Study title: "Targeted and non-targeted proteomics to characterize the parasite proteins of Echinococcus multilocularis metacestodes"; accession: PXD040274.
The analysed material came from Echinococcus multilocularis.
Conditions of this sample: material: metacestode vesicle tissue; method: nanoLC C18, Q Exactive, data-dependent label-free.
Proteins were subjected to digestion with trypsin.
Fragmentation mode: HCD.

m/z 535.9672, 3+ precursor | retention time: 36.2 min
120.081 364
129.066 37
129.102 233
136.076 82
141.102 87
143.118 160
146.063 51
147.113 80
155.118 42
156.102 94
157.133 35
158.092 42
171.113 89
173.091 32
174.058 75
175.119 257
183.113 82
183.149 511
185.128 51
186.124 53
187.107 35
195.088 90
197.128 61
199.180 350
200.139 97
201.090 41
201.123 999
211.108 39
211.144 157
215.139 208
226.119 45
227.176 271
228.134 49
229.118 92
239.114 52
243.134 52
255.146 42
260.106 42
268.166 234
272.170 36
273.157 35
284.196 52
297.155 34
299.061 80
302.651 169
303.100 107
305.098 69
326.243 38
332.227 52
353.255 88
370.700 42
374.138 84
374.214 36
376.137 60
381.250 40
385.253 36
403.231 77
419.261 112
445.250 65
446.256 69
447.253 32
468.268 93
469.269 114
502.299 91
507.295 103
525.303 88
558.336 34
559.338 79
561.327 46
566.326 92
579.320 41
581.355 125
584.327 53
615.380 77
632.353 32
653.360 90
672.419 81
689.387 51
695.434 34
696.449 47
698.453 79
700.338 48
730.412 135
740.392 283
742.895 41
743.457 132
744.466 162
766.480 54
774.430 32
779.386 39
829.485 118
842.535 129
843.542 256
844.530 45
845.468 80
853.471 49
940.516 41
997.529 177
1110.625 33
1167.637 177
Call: DIPIGIGSISSFSGKK
Reliability: 99%
Close rivals: none found
Mods: none
Backbone bonds with an ion: 12 of 15
Protein: Prolyl endopeptidase (A0A068YA74)
Species: Echinococcus multilocularis
Observed mass: 1604.880 Da
Residues the ladder does not order: D1-I2, P3-I4, G14-K15
Peak labels: 120.08 (immonium F), 129.10 (y1-H2O), 147.11 (y1), 201.12 (a2), 211.11 (b2-H2O), 228.13 (int(GIG)), 229.12 (b2), 255.15 (int(SGK-H2O)), 268.17 (int(PIG)), 273.16 (int(SGK)), 284.20 (int(IGI)), 332.23 (y3), 370.70 (y7++), 381.25 (int(IPIG)), 419.26 (y4), 525.30 (int(PIGIGS)), 566.33 (y5), 584.33 (y12++), 632.35 (y13-NH3++), 653.36 (y6), 689.39 (y14++), 740.39 (y7), 853.47 (y8), 940.52 (y9), 997.53 (y10), 1110.63 (y11), 1167.64 (y12)
Another precursor seems to contribute: EIVDLVLDR [z=2] - 175.12 (y1), 243.13 (b2), 403.23 (y3), 502.30 (y4), 615.38 (y5), 730.41 (y6)